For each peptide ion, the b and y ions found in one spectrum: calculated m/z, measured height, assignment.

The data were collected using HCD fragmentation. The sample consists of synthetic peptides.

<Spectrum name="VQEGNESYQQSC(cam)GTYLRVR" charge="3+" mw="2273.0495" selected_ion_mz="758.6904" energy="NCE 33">
<mz_array>175.12 228.13 357.18 432.76 512.77 556.29 620.32 684.35 765.88 809.39 873.92 930.94 959.45 1023.97 1088.00</mz_array>
<intensity_array>94 229 42 10 10 73 83 114 114 302 156 94 510 999 52</intensity_array>
<ion>"y1" "b2" "b3" "y7(2+)" "y8(2+)" "y9(2+)" "y10(2+)" "y11(2+)" "y12(2+)" "y13(2+)" "y14(2+)" "y15(2+)" "y16(2+)" "y17(2+)" "y18(2+)"</ion>
</Spectrum>

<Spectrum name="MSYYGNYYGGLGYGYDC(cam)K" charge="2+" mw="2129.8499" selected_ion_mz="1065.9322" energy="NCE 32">
<mz_array>147.11 219.08 307.14 382.14 422.17 585.23 642.26 708.30 716.27 805.32 862.34 879.33 975.42 1032.45 1089.47 1252.53 1415.59 1529.64 1586.66 1749.72</mz_array>
<intensity_array>60 120 519 220 340 200 829 100 80 290 969 60 190 310 999 829 220 120 390 80</intensity_array>
<ion>"y1" "b2" "y2" "b3" "y3" "y4" "y5" "y12(2+)" "b6" "y6" "y7" "b7" "y8" "y9" "y10" "y11" "y12" "y13" "y14" "y15"</ion>
</Spectrum>

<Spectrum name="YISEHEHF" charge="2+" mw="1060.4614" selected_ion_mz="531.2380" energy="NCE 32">
<mz_array>166.09 277.15 285.13 303.15 364.19 393.16 432.19 448.70 449.71 569.25 698.29 785.32 896.39 898.41</mz_array>
<intensity_array>50 130 40 300 30 130 100 30 80 170 60 999 20 150</intensity_array>
<ion>"y1" "b2" "y4(2+)" "y2" "b3" "y6(2+)" "y3" "b7(2+)" "y7(2+)" "y4" "y5" "y6" "b7" "y7"</ion>
</Spectrum>

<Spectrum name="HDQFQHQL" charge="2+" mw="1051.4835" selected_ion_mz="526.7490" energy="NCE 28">
<mz_array>132.10 253.09 260.16 381.15 397.17 397.22 461.20 528.22 656.28 793.34 915.43</mz_array>
<intensity_array>90 430 230 110 300 360 999 170 440 619 270</intensity_array>
<ion>"y1" "b2" "y2" "b3" "b6(2+)" "y3" "b7(2+)" "b4" "b5" "b6" "y7"</ion>
</Spectrum>

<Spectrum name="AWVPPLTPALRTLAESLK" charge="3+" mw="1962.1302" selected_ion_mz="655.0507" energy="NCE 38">
<mz_array>147.11 258.12 260.20 347.23 357.19 476.27 547.31 599.86 650.39 660.39 706.93 755.45 761.44 803.98 852.48 1030.63 1198.72 1299.76 1412.85 1509.90</mz_array>
<intensity_array>210 999 70 90 40 40 20 170 180 20 100 450 30 360 30 10 260 70 40 50</intensity_array>
<ion>"y1" "b2" "y2" "y3" "b3" "y4" "y5" "y11(2+)" "y12(2+)" "y6" "y13(2+)" "y14(2+)" "y7" "y15(2+)" "b16(2+)" "y9" "y11" "y12" "y13" "y14"</ion>
</Spectrum>

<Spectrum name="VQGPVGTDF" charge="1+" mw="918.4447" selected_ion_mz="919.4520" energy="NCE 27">
<mz_array>228.13 281.11 285.16 382.16 382.21 439.18 481.28 538.30 635.30 639.35 692.33 754.37 820.38</mz_array>
<intensity_array>90 60 60 20 90 90 180 70 390 70 999 90 50</intensity_array>
<ion>"b2" "y2" "b3" "y3" "b4" "y4" "b5" "b6" "y6" "b7" "y7" "b8" "y8"</ion>
</Spectrum>